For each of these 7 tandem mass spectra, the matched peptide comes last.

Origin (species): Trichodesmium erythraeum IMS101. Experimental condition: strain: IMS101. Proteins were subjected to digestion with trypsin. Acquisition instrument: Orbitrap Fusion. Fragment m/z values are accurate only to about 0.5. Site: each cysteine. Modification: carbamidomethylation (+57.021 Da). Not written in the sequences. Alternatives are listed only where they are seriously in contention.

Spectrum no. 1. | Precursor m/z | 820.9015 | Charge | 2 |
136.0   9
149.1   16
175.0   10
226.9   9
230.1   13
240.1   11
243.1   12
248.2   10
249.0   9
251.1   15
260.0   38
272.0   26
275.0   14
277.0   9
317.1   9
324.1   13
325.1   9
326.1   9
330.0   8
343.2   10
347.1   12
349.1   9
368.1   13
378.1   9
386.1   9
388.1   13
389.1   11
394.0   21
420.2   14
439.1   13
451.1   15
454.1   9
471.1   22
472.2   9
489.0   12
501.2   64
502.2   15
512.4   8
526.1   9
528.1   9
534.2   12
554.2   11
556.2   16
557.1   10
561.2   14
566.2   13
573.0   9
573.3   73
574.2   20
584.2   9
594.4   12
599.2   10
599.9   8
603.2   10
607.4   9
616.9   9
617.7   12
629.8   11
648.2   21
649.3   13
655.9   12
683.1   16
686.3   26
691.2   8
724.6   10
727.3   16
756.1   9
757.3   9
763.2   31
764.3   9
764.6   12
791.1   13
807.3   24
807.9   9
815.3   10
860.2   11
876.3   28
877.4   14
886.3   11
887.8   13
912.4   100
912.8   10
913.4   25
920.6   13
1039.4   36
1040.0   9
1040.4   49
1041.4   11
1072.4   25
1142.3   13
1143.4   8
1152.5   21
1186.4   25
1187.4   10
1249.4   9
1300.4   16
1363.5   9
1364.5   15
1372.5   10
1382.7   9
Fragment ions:
ion	m/z
b2	260.0
y9	1039.4
y7	763.2
y8	876.3
b4-H2O	471.1
y6	648.2
y10	1152.5
y4	420.2
y8 iso1	877.4
b3	388.1
y2-H2O	230.1
b4	489.0
b2-NH3	243.1
y5	534.2
y2	248.2
imm. Y	136.0
y7 iso1	764.3
b5-H2O	584.2
y3	349.1
y12^2+	691.2
Sequences that fit:
1) MQQTIYLDNNATTK, 0.99

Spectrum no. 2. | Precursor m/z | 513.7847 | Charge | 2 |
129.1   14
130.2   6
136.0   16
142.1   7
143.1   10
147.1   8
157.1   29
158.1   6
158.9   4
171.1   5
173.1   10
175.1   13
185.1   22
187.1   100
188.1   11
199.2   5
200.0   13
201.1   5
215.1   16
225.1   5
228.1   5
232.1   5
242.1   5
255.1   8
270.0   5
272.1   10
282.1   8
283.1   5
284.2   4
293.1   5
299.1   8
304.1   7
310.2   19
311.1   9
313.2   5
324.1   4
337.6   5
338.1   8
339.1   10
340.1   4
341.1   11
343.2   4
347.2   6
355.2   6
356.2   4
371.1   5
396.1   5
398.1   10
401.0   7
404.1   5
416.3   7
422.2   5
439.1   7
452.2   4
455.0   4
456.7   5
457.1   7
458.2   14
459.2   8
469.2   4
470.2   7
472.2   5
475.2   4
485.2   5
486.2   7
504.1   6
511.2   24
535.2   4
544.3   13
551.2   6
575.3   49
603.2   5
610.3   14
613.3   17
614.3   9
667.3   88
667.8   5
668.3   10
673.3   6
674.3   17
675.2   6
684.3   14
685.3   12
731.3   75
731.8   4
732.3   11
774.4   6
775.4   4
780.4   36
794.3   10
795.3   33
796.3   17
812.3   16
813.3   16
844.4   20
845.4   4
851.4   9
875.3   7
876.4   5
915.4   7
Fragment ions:
ion	m/z
a2	187.1
y6-NH3	667.3
y7-NH3	795.3
y2	310.2
y5	613.3
y7-NH3 iso1	796.3
b2	215.1
y7	812.3
imm. Y	136.0
y1-H2O	129.1
y6	684.3
y1	147.1
y3	457.1
y3-H2O	439.1
y2-NH3	293.1
b4-H2O	396.1
b3	343.2
Sequences that fit:
1) TIQAVGFYK, 0.99

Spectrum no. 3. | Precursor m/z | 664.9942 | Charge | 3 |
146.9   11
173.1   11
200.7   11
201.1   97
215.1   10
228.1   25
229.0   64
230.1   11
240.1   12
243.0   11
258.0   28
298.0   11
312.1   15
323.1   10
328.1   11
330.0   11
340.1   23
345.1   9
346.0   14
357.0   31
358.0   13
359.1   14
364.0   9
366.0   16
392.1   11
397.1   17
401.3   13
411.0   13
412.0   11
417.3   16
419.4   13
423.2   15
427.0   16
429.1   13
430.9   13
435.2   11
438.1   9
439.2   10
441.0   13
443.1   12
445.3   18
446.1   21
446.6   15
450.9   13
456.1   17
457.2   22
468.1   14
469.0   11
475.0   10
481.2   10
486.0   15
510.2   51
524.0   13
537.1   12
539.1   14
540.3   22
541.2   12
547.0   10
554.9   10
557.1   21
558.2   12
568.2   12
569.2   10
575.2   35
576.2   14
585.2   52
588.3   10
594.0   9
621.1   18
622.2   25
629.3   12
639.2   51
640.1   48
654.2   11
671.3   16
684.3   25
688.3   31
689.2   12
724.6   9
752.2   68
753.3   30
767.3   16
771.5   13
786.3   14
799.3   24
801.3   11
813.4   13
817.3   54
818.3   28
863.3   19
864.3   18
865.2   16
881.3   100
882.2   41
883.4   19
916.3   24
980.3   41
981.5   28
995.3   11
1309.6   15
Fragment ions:
ion	m/z
y7	881.3
a2	201.1
y6	752.2
b2	229.0
b5	585.2
y5	639.2
y4	510.2
y8	980.3
y7 iso1	882.2
y6 iso1	753.3
y8 iso1	981.5
y2-H2O	258.0
b6	684.3
y7-H2O	863.3
y5-H2O or b11^2+	621.1
b4	456.1
y3	423.2
y11	1309.6
b7	813.4
b8^2+	450.9
b5-NH3	568.2
y1	146.9
b3	328.1
b4-NH3	439.2
Sequences that fit:
1) DIVQEVESLVEIESM(+15.99)EK, 0.99

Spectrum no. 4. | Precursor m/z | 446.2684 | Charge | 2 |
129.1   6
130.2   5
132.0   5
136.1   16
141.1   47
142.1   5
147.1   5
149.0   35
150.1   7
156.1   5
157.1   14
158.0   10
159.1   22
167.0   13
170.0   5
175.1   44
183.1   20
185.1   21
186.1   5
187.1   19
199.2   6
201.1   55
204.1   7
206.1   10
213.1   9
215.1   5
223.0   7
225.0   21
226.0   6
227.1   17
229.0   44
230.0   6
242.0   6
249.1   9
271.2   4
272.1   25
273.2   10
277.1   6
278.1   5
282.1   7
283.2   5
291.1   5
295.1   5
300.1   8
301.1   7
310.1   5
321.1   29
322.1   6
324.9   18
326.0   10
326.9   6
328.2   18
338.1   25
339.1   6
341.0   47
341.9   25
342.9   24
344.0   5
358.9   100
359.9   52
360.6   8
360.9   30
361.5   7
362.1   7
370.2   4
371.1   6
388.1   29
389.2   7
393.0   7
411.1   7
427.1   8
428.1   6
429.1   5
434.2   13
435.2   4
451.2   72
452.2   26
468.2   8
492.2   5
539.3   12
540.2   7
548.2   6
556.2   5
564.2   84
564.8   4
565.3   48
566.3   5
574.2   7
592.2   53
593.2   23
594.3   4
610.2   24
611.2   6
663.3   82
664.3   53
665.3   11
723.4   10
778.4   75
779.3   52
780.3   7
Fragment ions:
ion	m/z
y4	564.2
y5	663.3
y6	778.4
y3	451.2
a2	201.1
y1	175.1
b2	229.0
y2-NH3	321.1
y3 iso1	452.2
y2	338.1
b3	328.2
imm. Y	136.1
y1-H2O	157.1
y3-NH3	434.2
a3	300.1
b3-H2O	310.1
y3-NH3 iso1	435.2
Sequences that fit:
1) LDVIIYR, 0.99

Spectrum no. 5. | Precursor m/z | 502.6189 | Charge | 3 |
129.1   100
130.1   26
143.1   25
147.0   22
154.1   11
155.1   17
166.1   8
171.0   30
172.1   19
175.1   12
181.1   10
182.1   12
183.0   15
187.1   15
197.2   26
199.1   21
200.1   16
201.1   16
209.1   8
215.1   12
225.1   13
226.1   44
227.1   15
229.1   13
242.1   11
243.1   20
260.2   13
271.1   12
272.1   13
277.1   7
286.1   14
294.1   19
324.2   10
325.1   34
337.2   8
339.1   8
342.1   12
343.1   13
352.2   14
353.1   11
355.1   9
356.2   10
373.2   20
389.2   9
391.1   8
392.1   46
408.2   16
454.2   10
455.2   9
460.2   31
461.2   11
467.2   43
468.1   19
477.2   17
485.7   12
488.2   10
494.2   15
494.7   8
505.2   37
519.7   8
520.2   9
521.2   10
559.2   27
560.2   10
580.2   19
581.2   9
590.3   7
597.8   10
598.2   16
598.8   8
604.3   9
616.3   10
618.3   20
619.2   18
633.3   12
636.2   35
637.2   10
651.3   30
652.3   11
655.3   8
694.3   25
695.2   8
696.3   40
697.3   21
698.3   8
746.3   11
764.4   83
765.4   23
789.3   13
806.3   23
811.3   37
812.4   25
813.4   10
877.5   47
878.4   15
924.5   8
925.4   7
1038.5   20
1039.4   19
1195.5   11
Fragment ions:
ion	m/z
y6	696.3
y7	811.3
y4	460.2
a2	171.0
y5	559.2
y7 iso1	812.4
b2	199.1
y6 iso1	697.3
y9	1038.5
b3-H2O	294.1
y11^2+	598.2
y2-NH3 or y7^3+	271.1
y1	175.1
y4 iso1	461.2
b2-H2O	181.1
y5 iso1	560.2
y3	389.2
y9^2+	520.2
y8	924.5
b7-H2O^2+	339.1
Sequences that fit:
1) PTLGVNIDHVATIR, 0.99

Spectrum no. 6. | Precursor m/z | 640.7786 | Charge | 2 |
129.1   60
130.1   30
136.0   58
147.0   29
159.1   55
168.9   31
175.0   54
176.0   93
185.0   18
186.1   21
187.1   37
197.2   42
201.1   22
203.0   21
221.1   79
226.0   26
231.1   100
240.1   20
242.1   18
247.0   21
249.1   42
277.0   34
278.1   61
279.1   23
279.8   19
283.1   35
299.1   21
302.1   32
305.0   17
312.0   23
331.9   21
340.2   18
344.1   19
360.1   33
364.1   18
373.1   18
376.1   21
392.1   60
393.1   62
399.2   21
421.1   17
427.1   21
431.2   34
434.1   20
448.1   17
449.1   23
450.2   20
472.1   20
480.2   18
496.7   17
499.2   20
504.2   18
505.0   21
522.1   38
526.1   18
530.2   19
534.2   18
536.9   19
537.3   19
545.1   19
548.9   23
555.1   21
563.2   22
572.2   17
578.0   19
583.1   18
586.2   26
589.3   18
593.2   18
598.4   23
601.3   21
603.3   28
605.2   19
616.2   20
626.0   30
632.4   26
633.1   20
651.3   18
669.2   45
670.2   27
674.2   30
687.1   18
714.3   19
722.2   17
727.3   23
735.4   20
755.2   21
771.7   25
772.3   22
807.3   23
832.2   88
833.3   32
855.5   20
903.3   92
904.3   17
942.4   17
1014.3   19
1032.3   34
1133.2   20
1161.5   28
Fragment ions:
ion	m/z
b2-H2O	231.1
y7	903.3
y6	832.2
a2	221.1
y3	393.1
y2	278.1
y1-H2O	129.1
imm. Y	136.0
y5	669.2
b2	249.1
y4	522.1
b4-H2O	431.2
y8	1032.3
b3-H2O	360.1
y6 iso1	833.3
y1	147.0
b4	449.1
y8-H2O	1014.3
y4-H2O	504.2
a4	421.1
y7 iso1	904.3
Sequences that fit:
1) FTEAYFEDMK, 0.99

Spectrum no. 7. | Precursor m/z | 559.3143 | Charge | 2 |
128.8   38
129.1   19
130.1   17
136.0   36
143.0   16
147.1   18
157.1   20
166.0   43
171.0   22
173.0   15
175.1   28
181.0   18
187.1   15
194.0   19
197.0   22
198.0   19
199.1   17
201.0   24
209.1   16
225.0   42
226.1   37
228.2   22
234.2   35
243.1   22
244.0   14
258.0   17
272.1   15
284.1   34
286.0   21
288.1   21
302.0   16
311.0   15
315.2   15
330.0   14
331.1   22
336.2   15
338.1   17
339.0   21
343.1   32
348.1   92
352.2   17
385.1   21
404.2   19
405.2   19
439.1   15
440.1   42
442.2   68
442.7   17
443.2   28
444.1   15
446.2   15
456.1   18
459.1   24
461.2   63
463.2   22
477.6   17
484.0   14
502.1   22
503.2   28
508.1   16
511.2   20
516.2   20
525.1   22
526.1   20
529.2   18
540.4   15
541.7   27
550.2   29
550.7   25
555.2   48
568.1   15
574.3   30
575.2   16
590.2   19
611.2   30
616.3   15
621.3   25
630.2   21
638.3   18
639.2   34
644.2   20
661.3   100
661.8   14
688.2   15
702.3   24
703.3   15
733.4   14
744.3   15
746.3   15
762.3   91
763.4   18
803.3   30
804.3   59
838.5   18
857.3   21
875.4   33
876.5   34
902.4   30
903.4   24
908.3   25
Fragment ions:
ion	m/z
y6	661.3
y3	348.1
y7	762.3
y4	461.2
b2-H2O	225.0
b4-NH3	440.1
y2	234.2
b6-H2O	639.2
y8	875.4
y5	574.3
prec-H2O^2+	550.2
y3-NH3 or y6^2+	331.1
b2	243.1
b3-NH3	339.0
y1	147.1
y7 iso1	763.4
b3-H2O	338.1
y7-H2O	744.3
b4-H2O	439.1
Sequences that fit:
1) QNLTSLLNSK, 0.99